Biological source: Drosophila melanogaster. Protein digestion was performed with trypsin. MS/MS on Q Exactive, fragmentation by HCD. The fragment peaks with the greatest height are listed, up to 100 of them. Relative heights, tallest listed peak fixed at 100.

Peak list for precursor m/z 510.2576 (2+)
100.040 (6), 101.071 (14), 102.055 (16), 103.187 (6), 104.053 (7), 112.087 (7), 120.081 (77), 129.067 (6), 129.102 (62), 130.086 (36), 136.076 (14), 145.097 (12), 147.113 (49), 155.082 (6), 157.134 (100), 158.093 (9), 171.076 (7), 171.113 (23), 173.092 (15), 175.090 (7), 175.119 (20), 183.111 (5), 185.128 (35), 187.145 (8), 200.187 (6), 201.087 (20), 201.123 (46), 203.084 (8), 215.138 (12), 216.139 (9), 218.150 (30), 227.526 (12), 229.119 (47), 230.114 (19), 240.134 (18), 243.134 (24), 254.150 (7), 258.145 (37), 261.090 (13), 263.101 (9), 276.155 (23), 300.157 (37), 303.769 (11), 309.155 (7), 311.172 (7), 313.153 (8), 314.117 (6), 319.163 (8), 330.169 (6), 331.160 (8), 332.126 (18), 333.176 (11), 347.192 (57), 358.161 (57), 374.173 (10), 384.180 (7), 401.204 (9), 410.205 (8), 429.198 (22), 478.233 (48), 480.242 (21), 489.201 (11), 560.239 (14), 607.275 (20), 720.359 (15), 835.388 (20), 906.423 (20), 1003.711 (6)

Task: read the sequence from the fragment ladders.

The precursor ion at m/z 510.2576 carries charge 2+, so its neutral mass is 1018.501 Da.

Starting from water plus a proton (19.018), the y series reads from the C-terminus:
y1 147.113: +128.095 = K
y2 276.155: +129.042 = E
y3 347.192: +71.037 = A
y4 478.233: +131.041 = M
y5 607.275: +129.042 = E
y6 720.359: +113.084 = L/I
y7 835.388: +115.029 = D
y8 906.423: +71.035 = A
Interval from the last y ion to the full peptide (MH+): 113.08 = L/I

Here is the b series, read from the N-terminus and starting from a proton (1.007):
b2 185.128: +184.121 = maybe A + L/I; order not shown
b3 300.157: +115.029 = D

The assignment is IADLEMAEK, and calculation gives its mass as 1018.500 Da. The steps do not tell L from I, so the letters chosen there are not shown by the ladders.

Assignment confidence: 0.99
Fragment annotation: 147.113: y(1); 276.155: y(2); 347.192: y(3); 478.233: y(4); 607.275: y(5); 720.359: y(6); 835.388: y(7); 906.423: y(8); 185.128: b(2); 300.157: b(3); 129.102: y(1)-H2O; 130.086: y(1)-NH3; 258.145: y(2)-H2O; 330.169: y(3)-NH3; 157.134: a(2); 314.117: int(EMA-H2O); 332.126: int(EMA); 358.161: int(DLE); 374.173: int(LEM); 429.198: int(ADLE); 489.201: int(DLEM); 102.055: immonium E; 104.053: immonium M